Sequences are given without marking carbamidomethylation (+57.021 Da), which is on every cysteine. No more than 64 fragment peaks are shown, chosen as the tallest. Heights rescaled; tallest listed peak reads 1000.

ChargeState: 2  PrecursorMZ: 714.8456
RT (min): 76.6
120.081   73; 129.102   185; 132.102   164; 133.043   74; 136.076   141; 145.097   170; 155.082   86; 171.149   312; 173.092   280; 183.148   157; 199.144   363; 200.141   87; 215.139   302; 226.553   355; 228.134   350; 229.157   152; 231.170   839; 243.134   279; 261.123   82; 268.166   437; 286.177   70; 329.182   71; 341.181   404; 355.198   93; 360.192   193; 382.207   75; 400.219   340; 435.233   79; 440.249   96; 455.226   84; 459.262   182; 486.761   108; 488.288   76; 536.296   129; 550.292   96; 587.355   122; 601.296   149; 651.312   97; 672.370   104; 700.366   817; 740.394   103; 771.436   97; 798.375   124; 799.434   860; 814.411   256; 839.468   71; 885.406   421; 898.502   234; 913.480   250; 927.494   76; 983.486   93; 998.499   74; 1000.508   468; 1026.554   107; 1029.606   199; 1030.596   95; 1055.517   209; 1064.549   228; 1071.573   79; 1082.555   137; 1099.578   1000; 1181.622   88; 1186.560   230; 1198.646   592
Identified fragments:
120.081	imm(F)
136.076	imm(Y)
215.139	a2
243.134	b2
435.233	y3
651.312	y5
798.375	y6
885.406	y7
998.499	y8
1055.517	y9
1186.560	y10
Rank 1: LEMGISFSEYPR 90%
PTMs: none | Chemical formula: C64H97N15O20S | Monoisotopic mass: 1427.6755 Da | Error: +0.8 ppm | Matched intensity: 14% | Cleavages seen: 7 of 11 | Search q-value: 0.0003 | Protein match: ABC transporter permease (CBS1_04835, A0ABX5QSH0) | Observed mass: 1427.677 Da | Residues whose order the peaks leave open: L1-E2, S8-E9, Y10-R12

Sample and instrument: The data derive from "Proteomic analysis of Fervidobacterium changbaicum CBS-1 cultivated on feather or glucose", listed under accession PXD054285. organism=Fervidobacterium changbaicum. Proteolysis: trypsin. Instrument = Orbitrap Exploris 480.